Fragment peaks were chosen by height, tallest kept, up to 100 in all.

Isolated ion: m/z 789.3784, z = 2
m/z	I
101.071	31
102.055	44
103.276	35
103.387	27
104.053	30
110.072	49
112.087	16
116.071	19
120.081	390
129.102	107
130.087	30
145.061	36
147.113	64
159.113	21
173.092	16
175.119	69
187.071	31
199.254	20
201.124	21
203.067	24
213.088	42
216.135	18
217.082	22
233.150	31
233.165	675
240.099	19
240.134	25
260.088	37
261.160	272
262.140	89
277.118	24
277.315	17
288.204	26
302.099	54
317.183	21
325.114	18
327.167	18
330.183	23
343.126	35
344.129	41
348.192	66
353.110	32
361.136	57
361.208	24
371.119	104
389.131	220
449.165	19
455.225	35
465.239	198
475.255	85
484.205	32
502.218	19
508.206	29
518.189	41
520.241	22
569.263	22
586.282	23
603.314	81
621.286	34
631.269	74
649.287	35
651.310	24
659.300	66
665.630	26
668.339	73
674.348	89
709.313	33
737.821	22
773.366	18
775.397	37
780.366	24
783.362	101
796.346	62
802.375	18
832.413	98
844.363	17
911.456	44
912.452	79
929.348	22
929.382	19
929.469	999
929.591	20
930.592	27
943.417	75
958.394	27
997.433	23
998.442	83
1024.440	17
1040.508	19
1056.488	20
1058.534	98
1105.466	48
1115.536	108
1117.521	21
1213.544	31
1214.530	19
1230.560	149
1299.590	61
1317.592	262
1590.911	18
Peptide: FLSN[Deamidated]GEPGTAQNVDK
Posterior probability: 99%
Calculated monoisotopic mass: 1576.7369 Da
Share of listed intensity explained: 72%
Precursor neutral mass: 1576.742 Da
Peak identities: y1+ = 147.113, y2+ = 262.140, y3+ = 361.208, y4+ = 475.255, y5+ = 603.314, y6+ = 674.348, y7+ = 775.397, y8+ = 832.413, y9+ = 929.469, y9++ = 465.239, y11+ = 1115.536, y12+ = 1230.560, y13+ = 1317.592, y13++ = 659.300, b2+ = 261.160, b3+ = 348.192, b5+ = 520.241, b6+ = 649.287, y1-H2O+ = 129.102, y1-NH3+ = 130.087, y5-NH3+ = 586.282, y9-H2O+ = 911.456, y9-NH3+ = 912.452, y10-H2O+ = 1040.508, y12-NH3+ = 1213.544, b3-H2O+ = 330.183, b6-H2O+ = 631.269, b13-NH3+ = 1299.590, a2+ = 233.165, a6+ = 621.286, p-H2O++ = 780.366, int. TA = 173.092, int. GE = 187.071, int. LS = 201.124, int. SN[Deamidated] = 203.067, int. SN[Deamidated]G = 260.088, int. N[Deamidated]GE = 302.099, int. PGTA = 327.167, int. SN[Deamidated]GE = 389.131, int. PGTAQ = 455.225, imm(Q) = 101.071, imm(E) = 102.055, imm(F) = 120.081

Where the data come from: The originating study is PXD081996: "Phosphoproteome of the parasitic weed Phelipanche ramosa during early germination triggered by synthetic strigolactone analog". Sample conditions: organism: Phelipanche ramosa; material: seeds. Proteins were proteolysed with trypsin. Fragment spectra were generated by HCD and measured on Orbitrap Exploris 240.